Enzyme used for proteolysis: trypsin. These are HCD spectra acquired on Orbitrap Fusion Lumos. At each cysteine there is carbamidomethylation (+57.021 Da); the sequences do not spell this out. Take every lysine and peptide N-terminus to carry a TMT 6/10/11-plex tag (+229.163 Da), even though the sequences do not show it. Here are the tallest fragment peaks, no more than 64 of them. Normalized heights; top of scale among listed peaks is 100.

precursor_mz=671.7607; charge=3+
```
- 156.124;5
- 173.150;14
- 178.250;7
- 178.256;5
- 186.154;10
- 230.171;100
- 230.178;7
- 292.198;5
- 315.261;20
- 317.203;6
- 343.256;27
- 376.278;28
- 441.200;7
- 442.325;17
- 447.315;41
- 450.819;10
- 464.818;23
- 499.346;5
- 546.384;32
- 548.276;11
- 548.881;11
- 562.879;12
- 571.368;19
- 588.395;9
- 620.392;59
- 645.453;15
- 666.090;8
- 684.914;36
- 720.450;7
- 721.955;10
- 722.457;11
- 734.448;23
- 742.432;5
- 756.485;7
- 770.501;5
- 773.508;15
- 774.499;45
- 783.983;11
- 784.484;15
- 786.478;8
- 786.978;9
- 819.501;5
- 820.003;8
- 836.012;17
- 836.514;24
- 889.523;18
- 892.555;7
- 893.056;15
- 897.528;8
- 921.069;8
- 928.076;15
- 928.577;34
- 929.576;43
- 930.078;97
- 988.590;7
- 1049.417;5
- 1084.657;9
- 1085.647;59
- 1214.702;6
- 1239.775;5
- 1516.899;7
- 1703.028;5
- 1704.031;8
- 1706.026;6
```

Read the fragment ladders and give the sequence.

Neutral mass 2012.260 Da (precursor m/z 671.7607, 3+).

y series, C-terminal residue first, counted from water plus a proton (19.018):
y1 376.278: +357.260 = K(+229.16)
y2 447.315: +71.037 = A
y3 546.384: +99.069 = V
y4 645.453: +99.069 = V
y5 774.499: +129.046 = E
y6 889.523: +115.024 = D
y7 988.590: +99.067 = V
y8 1085.647: +97.057 = P
From the final y ion to the whole peptide (MH+): 927.62 = residues not identified by this step

b ions: N-terminus first, starting mass one proton (1.007):
b1 343.256: +342.249 = L/I with the terminal +229.16
b2 442.325: +99.069 = V
b3 571.368: +129.043 = E
b(n) 1239.775: +668.407 = residues not identified by this step

Across the two ladders, b 571.368 to the complement of y 1085.647: 357.26 = K(+229.16)

The assignment is IVEKPVDEVVAK, and calculation gives its mass as 2012.249 Da. The ladders do not distinguish L from I.

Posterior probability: 99%
Annotated peaks:
230.171: tag ion
315.261: a1
343.256: b1
376.278: y1
441.200: internal-PVDE
442.325: b2
447.315: y2
464.818: b4++
546.384: y3
562.879: b6++
571.368: b3
620.392: b7++
645.453: y4
666.090: parent-NH3+++
684.914: b8++
721.955: y9++
722.457: y9++ 13C
734.448: b9++
756.485: y5-H2O
774.499: y5
783.983: b10++
784.484: b10++ 13C
786.478: y10++
786.978: y10++ 13C
819.501: b11++
820.003: b11++ 13C
836.012: y11++
836.514: y11++ 13C
889.523: y6
988.590: y7
1085.647: y8
1239.775: b7